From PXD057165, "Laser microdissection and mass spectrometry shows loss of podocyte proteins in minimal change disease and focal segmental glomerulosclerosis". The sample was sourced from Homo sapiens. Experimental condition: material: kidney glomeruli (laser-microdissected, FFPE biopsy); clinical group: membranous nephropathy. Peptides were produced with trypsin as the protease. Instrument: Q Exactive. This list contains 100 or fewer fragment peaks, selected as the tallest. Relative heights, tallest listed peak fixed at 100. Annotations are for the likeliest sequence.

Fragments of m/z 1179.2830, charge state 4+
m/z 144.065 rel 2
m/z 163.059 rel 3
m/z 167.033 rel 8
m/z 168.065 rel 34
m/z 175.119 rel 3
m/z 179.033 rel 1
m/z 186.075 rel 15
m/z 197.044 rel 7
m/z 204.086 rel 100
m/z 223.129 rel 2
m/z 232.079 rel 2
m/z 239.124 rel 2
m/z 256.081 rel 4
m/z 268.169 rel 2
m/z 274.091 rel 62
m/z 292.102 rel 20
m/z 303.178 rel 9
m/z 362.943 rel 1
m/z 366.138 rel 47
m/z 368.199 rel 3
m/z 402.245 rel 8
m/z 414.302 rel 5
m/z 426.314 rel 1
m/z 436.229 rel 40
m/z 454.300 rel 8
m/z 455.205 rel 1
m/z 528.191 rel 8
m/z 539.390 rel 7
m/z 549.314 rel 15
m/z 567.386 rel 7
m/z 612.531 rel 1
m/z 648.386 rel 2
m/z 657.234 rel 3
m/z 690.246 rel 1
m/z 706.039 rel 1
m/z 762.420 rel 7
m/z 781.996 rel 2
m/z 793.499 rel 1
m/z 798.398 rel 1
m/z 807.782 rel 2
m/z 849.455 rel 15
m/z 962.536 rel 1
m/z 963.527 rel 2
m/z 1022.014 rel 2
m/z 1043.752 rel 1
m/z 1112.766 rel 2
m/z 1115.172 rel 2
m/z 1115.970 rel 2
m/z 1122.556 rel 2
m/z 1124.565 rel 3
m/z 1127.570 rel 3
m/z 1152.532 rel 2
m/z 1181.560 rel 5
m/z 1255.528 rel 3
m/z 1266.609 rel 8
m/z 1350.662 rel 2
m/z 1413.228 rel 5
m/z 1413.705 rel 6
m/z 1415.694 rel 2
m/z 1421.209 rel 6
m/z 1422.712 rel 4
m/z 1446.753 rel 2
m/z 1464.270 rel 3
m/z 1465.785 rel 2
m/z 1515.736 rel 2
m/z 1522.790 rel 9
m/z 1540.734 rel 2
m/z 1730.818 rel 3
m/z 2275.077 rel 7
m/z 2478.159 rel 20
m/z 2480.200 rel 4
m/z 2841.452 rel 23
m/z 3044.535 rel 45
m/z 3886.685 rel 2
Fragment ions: {"144.065": "HexNAc fragment", "168.065": "HexNAc-2H2O", "175.119": "y1", "186.075": "HexNAc-H2O", "204.086": "HexNAc", "274.091": "NeuAc-H2O", "292.102": "NeuAc", "303.178": "y2", "366.138": "HexHexNAc", "402.245": "y3", "454.300": "b5", "528.191": "Hex2HexNAc", "539.390": "a6", "549.314": "y4", "567.386": "b6", "648.386": "y5", "657.234": "HexHexNAcNeuAc", "762.420": "y6", "849.455": "y7", "962.536": "y8", "1122.556": "y9", "1266.609": "y11", "1413.705": "y12", "1421.209": "Y0++", "1522.790": "Y1++", "2275.077": "y20", "2841.452": "Y0", "3044.535": "Y1"}
Proposed peptide: LLLGGLPESGTIYN(+1872.65)FSGC(+57.02)ISNVFVQR
P(correct): 0.90
Formula: C199H317N37O91S
Error: -0.1 ppm
Intensity explained: 74%
Bonds covered: 13 of 25
Precursor neutral mass: 4713.103 Da
Residues the ladder does not order: L1-G5, P7-N14, S16-G17